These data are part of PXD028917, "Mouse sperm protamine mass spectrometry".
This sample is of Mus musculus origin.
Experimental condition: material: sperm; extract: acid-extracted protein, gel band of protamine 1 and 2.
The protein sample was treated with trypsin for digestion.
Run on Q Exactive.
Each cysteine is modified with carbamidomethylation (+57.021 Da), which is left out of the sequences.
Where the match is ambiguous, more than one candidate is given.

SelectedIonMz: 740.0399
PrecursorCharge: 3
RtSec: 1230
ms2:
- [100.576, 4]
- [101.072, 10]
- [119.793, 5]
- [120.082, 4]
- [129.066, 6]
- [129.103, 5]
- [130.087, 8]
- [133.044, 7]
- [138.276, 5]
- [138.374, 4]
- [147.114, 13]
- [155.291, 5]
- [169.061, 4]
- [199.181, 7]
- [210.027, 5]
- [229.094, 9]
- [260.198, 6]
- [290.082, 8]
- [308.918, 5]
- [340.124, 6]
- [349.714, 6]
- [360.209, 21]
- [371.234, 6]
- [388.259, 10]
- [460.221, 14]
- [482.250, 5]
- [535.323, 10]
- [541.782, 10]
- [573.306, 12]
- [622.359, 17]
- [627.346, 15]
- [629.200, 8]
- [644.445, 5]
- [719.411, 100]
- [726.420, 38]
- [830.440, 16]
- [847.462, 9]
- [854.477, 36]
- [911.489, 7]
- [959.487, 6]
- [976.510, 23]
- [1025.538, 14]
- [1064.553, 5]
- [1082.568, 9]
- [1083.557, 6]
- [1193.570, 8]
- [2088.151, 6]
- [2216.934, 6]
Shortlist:
#1 LLRDEVQGNGCEQPSFQIK | confident, 99%
Modified residues: only the fixed ones | Molecular formula: C94H152N28O32S | Monoisotopic mass: 2217.0848 Da | Precursor mass error: +5.9 ppm | Matched intensity: 84% | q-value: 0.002 | Taxon: Mus musculus
Fragment annotation:
m/z 719.411: y6
m/z 726.420: b6
m/z 854.477: b7
m/z 976.510: y8
m/z 360.209: y6^2+
m/z 622.359: y5
m/z 830.440: y7-NH3
m/z 627.346: b5
m/z 460.221: int. QPSF
m/z 1025.538: b9
m/z 147.114: y1
m/z 573.306: int. PSFQI
m/z 535.323: y4
m/z 541.782: b10^2+
m/z 101.072: imm. Q
m/z 388.259: y3
m/z 229.094: int. GNG
m/z 1082.568: b10
m/z 847.462: y7
m/z 1193.570: y10
m/z 130.087: y1-NH3
m/z 290.082: int. CE
m/z 911.489: b8
m/z 199.181: a2
m/z 133.044: imm. C(cam)
m/z 260.198: y2
m/z 959.487: y8-NH3
m/z 371.234: y3-NH3
m/z 129.103: y1-H2O
m/z 1064.553: b10-H2O
m/z 120.082: imm. F